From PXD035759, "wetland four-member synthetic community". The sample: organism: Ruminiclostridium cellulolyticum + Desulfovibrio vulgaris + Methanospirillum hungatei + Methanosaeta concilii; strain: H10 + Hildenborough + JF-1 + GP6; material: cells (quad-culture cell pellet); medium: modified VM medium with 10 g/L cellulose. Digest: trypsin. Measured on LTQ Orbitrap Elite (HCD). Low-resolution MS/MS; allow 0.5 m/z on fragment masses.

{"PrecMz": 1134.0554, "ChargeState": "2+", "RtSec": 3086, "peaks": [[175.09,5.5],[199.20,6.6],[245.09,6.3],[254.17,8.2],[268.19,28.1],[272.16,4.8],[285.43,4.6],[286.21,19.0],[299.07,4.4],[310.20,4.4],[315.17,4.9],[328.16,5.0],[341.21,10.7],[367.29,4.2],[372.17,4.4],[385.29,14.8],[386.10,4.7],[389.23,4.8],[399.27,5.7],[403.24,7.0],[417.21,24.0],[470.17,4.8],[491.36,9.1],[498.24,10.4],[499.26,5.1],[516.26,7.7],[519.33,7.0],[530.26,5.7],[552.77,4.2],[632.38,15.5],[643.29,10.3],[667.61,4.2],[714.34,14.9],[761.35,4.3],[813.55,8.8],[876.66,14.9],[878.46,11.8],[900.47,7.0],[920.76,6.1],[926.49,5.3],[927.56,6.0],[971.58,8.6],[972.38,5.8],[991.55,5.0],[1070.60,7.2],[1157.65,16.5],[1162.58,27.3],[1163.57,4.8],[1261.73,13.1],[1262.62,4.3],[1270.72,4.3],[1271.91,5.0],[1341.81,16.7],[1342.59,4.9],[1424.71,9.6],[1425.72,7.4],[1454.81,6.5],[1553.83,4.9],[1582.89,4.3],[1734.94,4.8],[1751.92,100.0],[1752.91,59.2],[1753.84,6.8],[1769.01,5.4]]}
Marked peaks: 175.09 y1 +R; 519.33 y4 +SQE; 632.38 y5 +L; 878.46 y7 +MD; 991.55 y8 +I; 1261.73 y11 +VGN; 1424.71 y12 +Y; 1553.83 y13 +E; 1751.92 y15 +PT; 876.66 y15^2; 286.21 b3 +ATI; 417.21 b4 +M; 516.26 b5 +V; 714.34 b7 +PT; 1734.94 y15-17; 268.19 b3-18; 399.27 b4-18; 498.24 b5-18; 389.23 a4; 1162.58 y10 or b11; 1262.62 y11+i; 1425.72 y12+i; 1752.91 y15+i
Best match: ATIMVPTEYVGNIMDLSQER (almost certain)
Theoretical neutral mass: 2266.0974 Da | Error: -0.5 ppm | Share of listed intensity explained: 60% | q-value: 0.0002 | Protein: Elongation factor 4 (lepA, B8I3E6) | Position in protein: 412-431 | Measured neutral mass: 2266.096 Da